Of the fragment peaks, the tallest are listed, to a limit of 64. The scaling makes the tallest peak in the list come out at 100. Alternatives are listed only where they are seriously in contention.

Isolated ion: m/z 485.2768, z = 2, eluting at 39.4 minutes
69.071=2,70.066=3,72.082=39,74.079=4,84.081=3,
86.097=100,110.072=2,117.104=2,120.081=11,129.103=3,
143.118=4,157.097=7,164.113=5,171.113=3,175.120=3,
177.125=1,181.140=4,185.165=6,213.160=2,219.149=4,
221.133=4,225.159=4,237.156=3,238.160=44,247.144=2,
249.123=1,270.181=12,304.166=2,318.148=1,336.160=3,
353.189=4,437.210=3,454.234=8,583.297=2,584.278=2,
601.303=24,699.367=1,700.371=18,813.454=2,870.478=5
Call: VGLVFTDGR[+6.0201], 50% / VGIVFTDGR[+6.0201], 50%
I/L variants: identical fragment masses.
Neutral mass: 968.539 Da
Matched peaks, assuming the first:
  72.082 imm. V
  86.097 imm. L/I
  120.081 imm. F
  129.103 a2
  143.118 int. GL-28
  157.097 b2
  164.113 y1-17
  171.113 int. GL
  181.140 y1
  185.165 int. LV-28
  213.160 int. LV
  219.149 int. VF-28
  221.133 y2-17
  238.160 y2
  247.144 int. VF
  249.123 int. FT
  270.181 b3
  336.160 y3-17
  353.189 y3
  437.210 y4-17
  454.234 y4
  583.297 y5-18
  584.278 y5-17
  601.303 y5
  700.371 y6
  813.454 y7
  870.478 y8

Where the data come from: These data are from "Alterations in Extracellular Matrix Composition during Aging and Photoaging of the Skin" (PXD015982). In terms of species, the sample is from Homo sapiens. Experimental condition: material: skin, inner arm (sun-protected); extract: cellular fraction (NaCl/CHAPS). Proteins were subjected to digestion with trypsin. The data come from LTQ Orbitrap Velos.